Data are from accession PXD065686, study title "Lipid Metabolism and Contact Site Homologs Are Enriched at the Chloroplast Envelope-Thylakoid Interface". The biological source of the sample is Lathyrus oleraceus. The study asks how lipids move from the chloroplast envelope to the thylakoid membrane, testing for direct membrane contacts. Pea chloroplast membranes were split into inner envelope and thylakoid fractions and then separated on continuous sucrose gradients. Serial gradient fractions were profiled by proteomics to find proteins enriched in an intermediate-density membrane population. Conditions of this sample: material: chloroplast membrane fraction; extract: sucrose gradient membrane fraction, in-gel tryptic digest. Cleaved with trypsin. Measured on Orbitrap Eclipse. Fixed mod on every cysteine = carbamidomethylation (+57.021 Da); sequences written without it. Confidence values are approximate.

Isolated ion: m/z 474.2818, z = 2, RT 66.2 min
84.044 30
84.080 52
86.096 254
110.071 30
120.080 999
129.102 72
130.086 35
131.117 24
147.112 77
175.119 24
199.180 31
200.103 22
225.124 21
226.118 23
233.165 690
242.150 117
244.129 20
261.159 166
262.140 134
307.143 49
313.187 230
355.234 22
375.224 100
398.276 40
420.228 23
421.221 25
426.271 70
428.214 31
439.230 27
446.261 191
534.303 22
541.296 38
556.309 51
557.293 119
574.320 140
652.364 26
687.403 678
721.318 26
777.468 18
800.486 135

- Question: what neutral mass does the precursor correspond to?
  The value is 946.549 Da, the product of (m/z − 1.00728) and 2.

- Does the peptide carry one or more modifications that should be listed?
  No, none to report.

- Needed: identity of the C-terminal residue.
  Lysine, written K.

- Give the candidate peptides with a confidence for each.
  {"FLLQAIDK": "very high, 99%"}

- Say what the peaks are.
  120.080: immonium F
233.165: a2+
687.403: y6+
86.096: immonium L/I
313.187: int LQA
446.261: y4+
261.159: b2+
574.320: y5+
800.486: y7+
262.140: y2+
557.293: y5-NH3+
242.150: int LQ
375.224: y3+
147.112: y1+
129.102: y1-H2O+
426.271: int LLQA
84.080: immonium K-NH3
556.309: b5-NH3+
130.086: y1-NH3+
428.214: int QAID
84.044: immonium Q-NH3
355.234: int LLQ
200.103: int QA
244.129: y2-H2O+